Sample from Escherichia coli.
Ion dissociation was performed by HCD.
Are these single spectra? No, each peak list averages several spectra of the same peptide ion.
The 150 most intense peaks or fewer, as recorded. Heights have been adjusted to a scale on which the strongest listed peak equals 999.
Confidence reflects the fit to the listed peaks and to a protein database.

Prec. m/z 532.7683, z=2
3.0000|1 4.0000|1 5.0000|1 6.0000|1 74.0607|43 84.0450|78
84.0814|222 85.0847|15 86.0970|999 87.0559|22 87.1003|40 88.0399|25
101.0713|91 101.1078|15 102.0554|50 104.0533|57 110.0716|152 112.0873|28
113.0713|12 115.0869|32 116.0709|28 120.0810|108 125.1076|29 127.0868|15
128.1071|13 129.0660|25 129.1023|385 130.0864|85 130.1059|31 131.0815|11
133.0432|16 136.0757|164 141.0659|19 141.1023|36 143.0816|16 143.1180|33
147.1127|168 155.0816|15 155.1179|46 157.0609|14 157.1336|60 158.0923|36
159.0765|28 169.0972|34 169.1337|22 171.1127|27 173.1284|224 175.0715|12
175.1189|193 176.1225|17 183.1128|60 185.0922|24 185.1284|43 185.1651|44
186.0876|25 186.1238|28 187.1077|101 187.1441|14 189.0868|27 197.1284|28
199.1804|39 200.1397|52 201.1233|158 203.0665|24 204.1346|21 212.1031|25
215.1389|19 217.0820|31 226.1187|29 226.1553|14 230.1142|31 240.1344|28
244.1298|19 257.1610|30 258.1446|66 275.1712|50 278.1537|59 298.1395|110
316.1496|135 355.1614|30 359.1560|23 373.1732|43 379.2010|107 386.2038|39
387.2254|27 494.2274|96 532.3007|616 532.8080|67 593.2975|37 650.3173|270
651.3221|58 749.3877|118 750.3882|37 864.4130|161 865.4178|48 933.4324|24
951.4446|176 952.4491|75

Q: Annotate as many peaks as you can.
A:
147.1127	y1
278.1537	y2
379.2010	y3
494.2274	y4
593.2975	y5
650.3173	y6
749.3877	y7
864.4130	y8
951.4446	y9
201.1233	b2
316.1496	b3
129.1023	y1-H2O
130.0864	y1-NH3
933.4324	y9-H2O
183.1128	b2-H2O
298.1395	b3-H2O
173.1284	a2
175.0715	int SD-CO
189.0868	int DT-CO
203.0665	int SD
217.0820	int DT
359.1560	int SDVG
373.1732	int GVDT
74.0607	imm(T)
84.0814	imm(K-NH3)
86.0970	imm(L/I)
88.0399	imm(D)
101.1078	imm(K)
104.0533	imm(M)
85.0847	imm(K-NH3) isotope
87.1003	imm(L/I) isotope
130.1059	y1-H2O isotope
651.3221	y6 isotope
750.3882	y7 isotope
865.4178	y8 isotope
952.4491	y9 isotope

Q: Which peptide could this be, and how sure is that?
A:
1) LSDVGVDTMK (confidence 0.99)

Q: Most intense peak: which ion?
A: At m/z 86.0970: imm(L/I), corresponding to the immonium ion of leucine or isoleucine.

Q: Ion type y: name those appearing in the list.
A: y1, y2, y3, y4, y5, y6, y7, y8 and y9.

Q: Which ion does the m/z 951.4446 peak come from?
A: m/z 951.4446 is assigned as y9, that is, the last 9 residues (SDVGVDTMK), charge 1+.